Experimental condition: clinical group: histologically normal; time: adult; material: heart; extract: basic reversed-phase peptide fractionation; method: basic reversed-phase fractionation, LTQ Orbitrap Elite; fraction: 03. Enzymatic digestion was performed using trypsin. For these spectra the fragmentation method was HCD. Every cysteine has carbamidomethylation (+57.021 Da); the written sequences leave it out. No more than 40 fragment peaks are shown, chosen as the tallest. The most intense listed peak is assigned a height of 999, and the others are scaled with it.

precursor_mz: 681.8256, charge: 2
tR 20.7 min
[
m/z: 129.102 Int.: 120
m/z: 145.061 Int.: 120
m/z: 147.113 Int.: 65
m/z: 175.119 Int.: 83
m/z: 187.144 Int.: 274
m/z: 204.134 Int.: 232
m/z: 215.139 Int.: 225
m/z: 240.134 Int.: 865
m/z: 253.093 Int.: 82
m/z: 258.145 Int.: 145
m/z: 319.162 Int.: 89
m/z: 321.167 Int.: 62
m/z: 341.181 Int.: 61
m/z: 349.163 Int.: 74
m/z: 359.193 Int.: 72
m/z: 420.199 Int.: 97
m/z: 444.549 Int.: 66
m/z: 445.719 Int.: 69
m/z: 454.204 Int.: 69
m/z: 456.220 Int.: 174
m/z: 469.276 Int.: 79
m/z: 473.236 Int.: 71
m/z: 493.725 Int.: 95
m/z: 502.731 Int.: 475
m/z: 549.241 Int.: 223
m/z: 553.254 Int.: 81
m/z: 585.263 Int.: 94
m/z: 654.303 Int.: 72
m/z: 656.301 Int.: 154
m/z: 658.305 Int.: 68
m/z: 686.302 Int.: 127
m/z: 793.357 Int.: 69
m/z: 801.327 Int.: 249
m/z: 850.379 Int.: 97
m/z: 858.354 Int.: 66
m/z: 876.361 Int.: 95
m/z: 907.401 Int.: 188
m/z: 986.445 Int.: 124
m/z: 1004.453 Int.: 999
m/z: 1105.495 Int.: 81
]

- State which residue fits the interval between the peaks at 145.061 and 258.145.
  They sit 113.084 apart, and that matches leucine or isoleucine (L/I) (residue mass 113.084).

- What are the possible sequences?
  (carb)-TLTPGGHAEHDGK, very high

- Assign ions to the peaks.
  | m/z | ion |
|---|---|
| 147.113 | y1 |
| 204.134 | y2 |
| 319.162 | y3 |
| 456.220 | y4 |
| 585.263 | y5 |
| 656.301 | y6 |
| 793.357 | y7 |
| 850.379 | y8 |
| 907.401 | y9 |
| 454.204 | y9(2+) |
| 1004.453 | y10 |
| 502.731 | y10(2+) |
| 1105.495 | y11 |
| 553.254 | y11(2+) |
| 145.061 | b1 |
| 258.145 | b2 |
| 359.193 | b3 |
| 129.102 | y1-H2O |
| 986.445 | y10-H2O |
| 493.725 | y10-H2O(2+) |
| 240.134 | b2-H2O |
| 341.181 | b3-H2O |
| 187.144 | int. LT-CO |
| 215.139 | int. LT |
| 253.093 | int. HD |
| 349.163 | int. PGGH |
| 420.199 | int. PGGHA |
| 549.241 | int. PGGHAE |

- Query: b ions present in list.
  b1, b2 and b3.